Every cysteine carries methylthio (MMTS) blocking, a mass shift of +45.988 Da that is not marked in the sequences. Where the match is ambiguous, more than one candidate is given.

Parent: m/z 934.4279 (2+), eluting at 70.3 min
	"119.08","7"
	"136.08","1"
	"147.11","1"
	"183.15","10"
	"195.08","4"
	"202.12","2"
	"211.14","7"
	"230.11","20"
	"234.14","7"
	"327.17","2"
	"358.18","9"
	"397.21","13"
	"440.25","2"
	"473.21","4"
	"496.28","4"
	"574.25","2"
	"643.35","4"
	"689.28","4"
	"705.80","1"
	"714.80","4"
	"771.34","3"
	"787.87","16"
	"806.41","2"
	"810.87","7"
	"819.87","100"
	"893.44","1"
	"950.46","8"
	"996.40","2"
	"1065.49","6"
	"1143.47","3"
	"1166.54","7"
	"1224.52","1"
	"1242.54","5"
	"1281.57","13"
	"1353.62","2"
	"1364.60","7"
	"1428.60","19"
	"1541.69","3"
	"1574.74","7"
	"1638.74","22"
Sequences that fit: {"TQPIM(ox)DTDGSYFVYSK": 0.99}
Modifications: oxidation on M5; Monoisotopic mass: 1866.8346 Da; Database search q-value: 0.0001; Neutral mass: 1866.841 Da; Peptide ends: one end was not made by the enzyme; Order not shown by the fragments: T1-Q2
Marked peaks: [(147.11, "y1"), (234.14, "y2"), (397.21, "y3"), (496.28, "y4"), (643.35, "y5"), (806.41, "y6"), (893.44, "y7"), (950.46, "y8"), (1065.49, "y9"), (1166.54, "y10"), (1281.57, "y11"), (1428.60, "y12"), (714.80, "y12++"), (1541.69, "y13"), (771.34, "y13++"), (1638.74, "y14"), (819.87, "y14++"), (230.11, "b2"), (327.17, "b3"), (440.25, "b4"), (1364.60, "y12-CH4SO"), (705.80, "y12-H2O++"), (1574.74, "y14-CH4SO"), (787.87, "y14-CH4SO++"), (810.87, "y14-H2O++"), (202.12, "a2"), (358.18, "int PIM(ox)"), (473.21, "int PIM(ox)D"), (574.25, "int PIM(ox)DT"), (689.28, "int PIM(ox)DTD"), (136.08, "imm. Y")]

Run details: Digestion: trypsin. What were the spectra measured on? LTQ Orbitrap Elite.